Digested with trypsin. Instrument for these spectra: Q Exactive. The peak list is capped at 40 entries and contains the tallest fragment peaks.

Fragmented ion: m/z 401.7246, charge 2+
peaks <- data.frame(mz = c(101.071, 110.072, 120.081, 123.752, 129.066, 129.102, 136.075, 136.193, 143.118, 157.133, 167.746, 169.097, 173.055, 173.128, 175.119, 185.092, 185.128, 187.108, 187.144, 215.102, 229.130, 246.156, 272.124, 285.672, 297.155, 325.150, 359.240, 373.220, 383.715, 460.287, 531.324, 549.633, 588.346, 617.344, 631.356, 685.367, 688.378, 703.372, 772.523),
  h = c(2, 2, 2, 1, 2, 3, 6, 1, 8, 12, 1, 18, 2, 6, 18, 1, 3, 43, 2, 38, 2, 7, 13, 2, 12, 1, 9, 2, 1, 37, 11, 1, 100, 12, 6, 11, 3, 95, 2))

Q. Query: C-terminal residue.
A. Arginine, R.

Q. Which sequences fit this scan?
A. VDGATLAR
Confidence: 99%
Runners-up: none in contention

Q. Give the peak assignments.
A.
101.071  internal-GA-CO
129.066  internal-GA
157.133  internal-LA-CO
173.055  internal-DG
175.119  y1+
185.128  internal-LA
187.108  a2+
215.102  b2+
229.130  y2-NH3+
246.156  y2+
272.124  b3+
285.672  y6-H2O++
325.150  b4-H2O+
359.240  y3+
460.287  y4+
531.324  y5+
588.346  y6+
685.367  y7-H2O+
703.372  y7+

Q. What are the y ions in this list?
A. y1, y2, y3, y4, y5, y6 and y7.

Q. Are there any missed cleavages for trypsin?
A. Zero.

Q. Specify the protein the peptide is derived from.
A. Alpha-internexin (Ina, P46660), residues 203 to 210.

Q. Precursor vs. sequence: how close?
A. Taking 401.7245 as the calculated m/z, the error equals +0.2 ppm.